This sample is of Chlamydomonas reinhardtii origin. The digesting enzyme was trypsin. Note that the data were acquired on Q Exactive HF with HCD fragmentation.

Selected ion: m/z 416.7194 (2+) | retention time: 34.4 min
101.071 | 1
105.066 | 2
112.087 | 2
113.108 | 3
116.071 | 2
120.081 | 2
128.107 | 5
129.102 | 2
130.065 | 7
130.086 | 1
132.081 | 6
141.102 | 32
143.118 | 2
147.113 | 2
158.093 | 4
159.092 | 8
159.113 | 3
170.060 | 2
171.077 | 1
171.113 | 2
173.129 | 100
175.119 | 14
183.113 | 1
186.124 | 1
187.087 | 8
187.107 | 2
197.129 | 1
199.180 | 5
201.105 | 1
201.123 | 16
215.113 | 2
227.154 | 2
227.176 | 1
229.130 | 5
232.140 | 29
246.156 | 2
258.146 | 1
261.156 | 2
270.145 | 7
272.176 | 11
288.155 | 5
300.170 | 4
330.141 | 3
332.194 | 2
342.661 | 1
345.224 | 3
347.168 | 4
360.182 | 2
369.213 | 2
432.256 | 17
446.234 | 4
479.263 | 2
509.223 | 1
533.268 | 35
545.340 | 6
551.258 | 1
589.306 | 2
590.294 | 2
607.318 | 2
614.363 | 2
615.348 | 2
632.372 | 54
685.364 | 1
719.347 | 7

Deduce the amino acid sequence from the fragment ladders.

Converting the precursor at m/z 416.7194 (2+) to neutral mass gives 831.424 Da.

From the C-terminus, the y series, with water plus one proton (19.018) as its origin:
y1 175.119: +156.101 = R
y2 232.140: +57.021 = G
y3 347.168: +115.028 = D
y4 446.234: +99.066 = V
y5 533.268: +87.034 = S
y6 719.347: +186.079 = W
From the last y ion up to MH+: 113.08 = L/I

The matching peptide is LWSVDGR; 831.424 Da is its calculated mass. The steps do not tell L from I, so the letters chosen there are not shown by the ladders.

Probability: 99%
Interpreted peaks: immonium R-NH3 at 112.087; y1-NH3 at 158.093; immonium W at 159.092; y1 at 175.119; y2-NH3 at 215.113; y2 at 232.140; a2 at 272.176; b2 at 300.170; y3-NH3 at 330.141; y3 at 347.168; y4 at 446.234; y5 at 533.268; y6 at 719.347
Probably mixed in: SISISVAR, charge 2, m/z 416.75; its peaks: b2 at 201.123; y2 at 246.156; b3 at 288.155; y3 at 345.224; y4 at 432.256; y5 at 545.340; y6 at 632.372